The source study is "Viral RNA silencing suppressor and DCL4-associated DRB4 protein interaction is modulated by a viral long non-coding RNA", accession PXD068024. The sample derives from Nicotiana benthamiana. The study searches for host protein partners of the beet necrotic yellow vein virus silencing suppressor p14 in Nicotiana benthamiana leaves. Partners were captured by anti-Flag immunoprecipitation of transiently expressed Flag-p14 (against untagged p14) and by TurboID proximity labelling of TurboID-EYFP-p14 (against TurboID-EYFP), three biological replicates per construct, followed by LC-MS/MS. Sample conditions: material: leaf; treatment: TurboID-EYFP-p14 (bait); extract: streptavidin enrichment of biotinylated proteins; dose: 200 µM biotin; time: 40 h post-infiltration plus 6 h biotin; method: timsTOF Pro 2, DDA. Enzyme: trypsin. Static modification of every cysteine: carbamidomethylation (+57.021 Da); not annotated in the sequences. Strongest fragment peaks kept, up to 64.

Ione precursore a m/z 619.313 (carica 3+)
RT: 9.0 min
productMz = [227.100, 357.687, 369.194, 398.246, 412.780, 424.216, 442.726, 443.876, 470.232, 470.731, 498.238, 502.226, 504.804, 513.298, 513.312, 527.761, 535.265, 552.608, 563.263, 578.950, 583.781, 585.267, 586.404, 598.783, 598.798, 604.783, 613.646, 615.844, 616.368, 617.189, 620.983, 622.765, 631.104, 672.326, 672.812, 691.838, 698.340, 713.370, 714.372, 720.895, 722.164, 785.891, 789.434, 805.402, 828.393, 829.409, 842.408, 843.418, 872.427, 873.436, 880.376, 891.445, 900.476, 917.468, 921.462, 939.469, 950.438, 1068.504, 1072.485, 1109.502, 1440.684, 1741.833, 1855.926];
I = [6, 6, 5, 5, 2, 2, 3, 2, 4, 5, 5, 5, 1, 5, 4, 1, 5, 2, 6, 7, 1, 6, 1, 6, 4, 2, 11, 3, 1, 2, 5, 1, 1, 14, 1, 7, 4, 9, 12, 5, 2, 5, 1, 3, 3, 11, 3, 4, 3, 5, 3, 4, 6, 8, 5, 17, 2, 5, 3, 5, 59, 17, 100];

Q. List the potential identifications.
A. LSSKPFAGEPEKSEHGR
Reliability: very strong

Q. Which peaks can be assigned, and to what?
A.
| m/z | ion |
|---|---|
| 369.194 | y3 |
| 498.238 | y4 |
| 585.267 | y5 |
| 713.370 | y6 |
| 842.408 | y7 |
| 939.469 | y8 |
| 470.232 | y8(2+) |
| 1068.504 | y9 |
| 563.263 | y10(2+) |
| 598.783 | y11(2+) |
| 672.326 | y12(2+) |
| 1440.684 | y13 |
| 828.393 | y15(2+) |
| 552.608 | y15(3+) |
| 513.298 | b5 |
| 917.468 | b9 |
| 921.462 | y8-H2O |
| 398.246 | b4-H2O |
| 714.372 | b7-NH3 |
| 357.687 | b7-NH3(2+) |
| 613.646 | parent-NH3(3+) |
| 1855.926 | parent |
| 227.100 | int(EP) |
| 502.226 | int(PFAGE) |
| 470.731 | y8(2+) isotope |